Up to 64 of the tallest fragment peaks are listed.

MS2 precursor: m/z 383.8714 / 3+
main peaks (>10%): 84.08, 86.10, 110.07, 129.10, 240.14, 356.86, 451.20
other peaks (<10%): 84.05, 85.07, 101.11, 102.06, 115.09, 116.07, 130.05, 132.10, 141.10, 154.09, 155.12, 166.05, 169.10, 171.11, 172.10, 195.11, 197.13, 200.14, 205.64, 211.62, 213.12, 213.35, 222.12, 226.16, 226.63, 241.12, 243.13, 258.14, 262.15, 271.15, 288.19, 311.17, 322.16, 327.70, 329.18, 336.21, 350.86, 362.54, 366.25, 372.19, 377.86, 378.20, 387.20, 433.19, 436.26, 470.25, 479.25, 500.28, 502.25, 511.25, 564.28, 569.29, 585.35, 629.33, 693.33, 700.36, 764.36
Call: KEKAEIERM(+15.99)
Conf.: 99%
Mods: oxidation on M9
Elemental formula: C47H84N14O17S
Mass error: +5.6 ppm
Bonds covered: 8 of 8
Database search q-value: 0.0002
Organism: Homo sapiens
Order not fixed by the main ion series: none
Fragment ions: {"166.05": "y1", "322.16": "y2", "451.20": "y3", "564.28": "y4", "693.33": "y5", "764.36": "y6", "511.25": "y8(2+)", "258.14": "b2", "387.20": "y3-CH4SO", "433.19": "y3-H2O", "500.28": "y4-CH4SO", "629.33": "y5-CH4SO", "700.36": "y6-CH4SO", "479.25": "y8-CH4SO(2+)", "502.25": "y8-H2O(2+)", "240.14": "b2-H2O", "241.12": "b2-NH3", "569.29": "b5-NH3", "101.11": "a1", "362.54": "p-CH4SO(3+)", "378.20": "p-NH3(3+)", "311.17": "internal EKA-H2O", "329.18": "internal EKA", "84.05": "imm E-H2O", "84.08": "imm K-NH3", "86.10": "imm L/I", "102.06": "imm E"}

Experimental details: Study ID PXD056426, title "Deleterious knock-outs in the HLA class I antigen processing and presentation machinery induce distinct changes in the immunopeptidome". Taxonomy: Homo sapiens. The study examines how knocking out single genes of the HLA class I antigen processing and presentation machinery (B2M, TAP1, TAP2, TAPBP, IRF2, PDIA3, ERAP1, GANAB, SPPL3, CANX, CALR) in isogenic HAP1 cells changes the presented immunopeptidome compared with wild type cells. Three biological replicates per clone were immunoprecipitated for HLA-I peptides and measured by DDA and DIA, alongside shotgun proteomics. Sample conditions: strain: HAP1; material: cultured cells; extract: HLA class I immunopeptides (W6/32 immunoprecipitation). Note that the peptides were measured with no protease digestion. Instrument: Q Exactive HF (fragmentation by HCD).